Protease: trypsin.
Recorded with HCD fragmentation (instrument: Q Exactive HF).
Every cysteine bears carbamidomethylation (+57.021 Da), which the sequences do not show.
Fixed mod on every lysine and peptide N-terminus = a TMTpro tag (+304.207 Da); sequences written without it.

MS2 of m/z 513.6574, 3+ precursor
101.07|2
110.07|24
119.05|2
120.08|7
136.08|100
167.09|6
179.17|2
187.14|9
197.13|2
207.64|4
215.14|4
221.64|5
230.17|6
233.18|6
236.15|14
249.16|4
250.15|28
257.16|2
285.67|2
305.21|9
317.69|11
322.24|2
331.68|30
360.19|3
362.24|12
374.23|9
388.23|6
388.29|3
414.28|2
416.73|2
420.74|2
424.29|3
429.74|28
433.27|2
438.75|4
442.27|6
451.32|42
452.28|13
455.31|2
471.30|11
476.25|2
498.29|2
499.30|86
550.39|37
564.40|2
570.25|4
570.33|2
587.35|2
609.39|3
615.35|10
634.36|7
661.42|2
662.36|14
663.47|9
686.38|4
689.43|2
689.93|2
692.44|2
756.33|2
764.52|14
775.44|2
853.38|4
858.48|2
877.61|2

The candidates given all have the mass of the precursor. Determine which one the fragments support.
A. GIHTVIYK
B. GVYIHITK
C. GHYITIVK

The peptide is GHYITIVK (C). How many b and y ions match? 2 for A, 2 for B and 13 for C.

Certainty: 99%
Fragment matches: Imm-H 110.07 | Imm-Y 136.08 | IT-CO internal 187.14 | IT-H2O internal 197.13 | IT internal 215.14 | b2 2+ 250.15 | tag ion 305.21 | b3 2+ 331.68 | b1 362.24 | b4 2+ 388.23 | b5-H2O 2+ 429.74 | b5 2+ 438.75 | y1 451.32 | a2 471.30 | b2 499.30 | y2 550.39 | a3 634.36 | b3 662.36 | y3 663.47 | y4 764.52 | b4 775.44 | b5-H2O 858.48 | y5 877.61